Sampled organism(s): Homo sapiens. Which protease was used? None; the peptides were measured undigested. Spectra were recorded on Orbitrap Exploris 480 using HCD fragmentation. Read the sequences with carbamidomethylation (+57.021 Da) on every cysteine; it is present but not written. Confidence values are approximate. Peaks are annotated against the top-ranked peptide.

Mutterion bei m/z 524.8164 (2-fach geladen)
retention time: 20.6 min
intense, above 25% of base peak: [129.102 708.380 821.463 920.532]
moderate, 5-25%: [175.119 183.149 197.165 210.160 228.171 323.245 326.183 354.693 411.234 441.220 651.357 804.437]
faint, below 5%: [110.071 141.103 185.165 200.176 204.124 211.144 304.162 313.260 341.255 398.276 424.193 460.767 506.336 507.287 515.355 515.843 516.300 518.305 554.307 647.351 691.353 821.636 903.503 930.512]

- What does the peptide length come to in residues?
  Length: 9 residues.

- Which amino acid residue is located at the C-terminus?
  Arginine, symbol R.

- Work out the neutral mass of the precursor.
  First m/z − 1.00728, then × 2: 1047.618 Da.

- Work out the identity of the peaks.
  175.119 is y1 | 304.162 is y2 | 441.220 is y3 | 554.307 is y4 | 651.357 is y5 | 326.183 is y5^2 | 708.380 is y6 | 354.693 is y6^2 | 821.463 is y7 | 411.234 is y7^2 | 920.532 is y8 | 460.767 is y8^2 | 228.171 is b2 | 341.255 is b3 | 398.276 is b4 | 424.193 is y3-17 | 691.353 is y6-17 | 804.437 is y7-17 | 903.503 is y8-17 | 210.160 is b2-18 | 211.144 is b2-17 | 323.245 is b3-18 | 200.176 is a2 | 313.260 is a3 | 516.300 is p-17^2 | 110.071 is immonium H

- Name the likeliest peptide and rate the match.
  KVLGPIHER [99%]

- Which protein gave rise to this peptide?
  UDP-N-acetylglucosamine--dolichyl-phosphate N-acetylglucosaminephosphotransferase (DPAGT1, Q9H3H5), residues 369 to 377.

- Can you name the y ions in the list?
  y1, y2, y3, y4, y5, y6, y7 and y8.

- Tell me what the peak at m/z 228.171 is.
  Peak at m/z 228.171, assigned b2: the first 2 residues (KV), charge 1+.

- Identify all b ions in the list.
  b2, b3 and b4.